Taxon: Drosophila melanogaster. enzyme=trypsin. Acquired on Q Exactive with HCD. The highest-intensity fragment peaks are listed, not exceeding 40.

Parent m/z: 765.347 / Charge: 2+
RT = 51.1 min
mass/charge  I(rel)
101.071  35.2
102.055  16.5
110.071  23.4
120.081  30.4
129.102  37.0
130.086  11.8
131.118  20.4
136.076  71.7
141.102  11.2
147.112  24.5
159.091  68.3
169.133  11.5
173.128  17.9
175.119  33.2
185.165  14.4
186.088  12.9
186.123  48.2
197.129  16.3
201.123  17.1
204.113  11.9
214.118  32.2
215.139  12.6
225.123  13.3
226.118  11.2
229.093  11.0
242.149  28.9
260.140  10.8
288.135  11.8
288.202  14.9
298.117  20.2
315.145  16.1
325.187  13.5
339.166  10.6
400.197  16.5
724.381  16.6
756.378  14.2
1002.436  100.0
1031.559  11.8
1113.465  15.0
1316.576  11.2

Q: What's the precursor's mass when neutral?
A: Multiplying (m/z − 1.00728) by 2 gives a neutral mass of 1528.679 Da.

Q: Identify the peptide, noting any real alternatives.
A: NVWQPEEDDELR
Probability correct: 98%
Competing matches: -

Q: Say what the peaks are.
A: {"175.119": "y1", "288.202": "y2", "1002.436": "y8", "1316.576": "y10", "214.118": "b2", "400.197": "b3", "186.123": "a2", "101.071": "immonium Q", "102.055": "immonium E", "159.091": "immonium W"}

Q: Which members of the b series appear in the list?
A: b2 and b3.

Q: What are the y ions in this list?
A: y1, y2, y8 and y10.

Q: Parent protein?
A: TIM2 protein (timeout, Q9NAX2), residues 897 to 908.

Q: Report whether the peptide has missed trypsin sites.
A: Count: 0.